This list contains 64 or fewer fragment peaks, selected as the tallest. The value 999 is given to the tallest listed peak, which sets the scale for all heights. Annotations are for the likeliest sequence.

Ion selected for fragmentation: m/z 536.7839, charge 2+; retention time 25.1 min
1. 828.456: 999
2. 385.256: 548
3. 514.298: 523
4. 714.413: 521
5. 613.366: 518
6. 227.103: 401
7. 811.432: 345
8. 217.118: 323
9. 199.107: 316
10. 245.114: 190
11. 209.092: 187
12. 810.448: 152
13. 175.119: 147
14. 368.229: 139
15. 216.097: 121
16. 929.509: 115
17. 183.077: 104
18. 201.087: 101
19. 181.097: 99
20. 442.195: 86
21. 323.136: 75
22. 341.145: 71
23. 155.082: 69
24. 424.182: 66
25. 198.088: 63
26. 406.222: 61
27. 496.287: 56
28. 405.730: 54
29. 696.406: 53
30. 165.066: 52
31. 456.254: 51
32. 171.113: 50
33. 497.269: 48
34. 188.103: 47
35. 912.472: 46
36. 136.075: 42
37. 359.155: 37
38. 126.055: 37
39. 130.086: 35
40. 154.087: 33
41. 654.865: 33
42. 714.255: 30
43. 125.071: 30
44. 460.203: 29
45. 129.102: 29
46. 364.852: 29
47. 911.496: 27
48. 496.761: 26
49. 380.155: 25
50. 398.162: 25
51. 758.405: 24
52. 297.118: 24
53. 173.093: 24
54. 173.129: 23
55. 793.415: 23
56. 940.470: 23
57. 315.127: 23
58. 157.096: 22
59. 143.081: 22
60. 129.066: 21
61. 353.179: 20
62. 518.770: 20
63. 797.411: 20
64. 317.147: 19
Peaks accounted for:
175.119 y1
385.256 y3
514.298 y4
613.366 y5
714.413 y6
828.456 y7
929.509 y8
245.114 b2
359.155 b3
460.203 b4
368.229 y3-NH3
496.287 y4-H2O
497.269 y4-NH3
696.406 y6-H2O
810.448 y7-H2O
811.432 y7-NH3
405.730 y7-H2O²⁺
406.222 y7-NH3²⁺
911.496 y8-H2O
912.472 y8-NH3
456.254 y8-H2O²⁺
227.103 b2-H2O
341.145 b3-H2O
442.195 b4-H2O
217.118 a2
188.103 internal TN-CO
198.088 internal TN-H2O
216.097 internal TN
317.147 internal TNT
Proposed sequence: (ac)-TTNTVEPLR
Estimated probability: 90%
Chemical formula: C45H77N13O17 | Mass error: -2.6 ppm | Explained intensity: 76% | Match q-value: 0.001 | Observed mass: 1071.553 Da

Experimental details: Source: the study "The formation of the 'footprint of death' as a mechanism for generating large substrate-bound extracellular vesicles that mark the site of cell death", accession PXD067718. The specimen is from Homo sapiens. Conditions of this sample: strain: A431; treatment: BH3-mimetic cocktail (ABT-737 plus S63845); dose: 2.5 µM ABT-737, 0.5 µM S63845. Digestion of the proteins employed trypsin. These are HCD spectra acquired on Orbitrap Eclipse.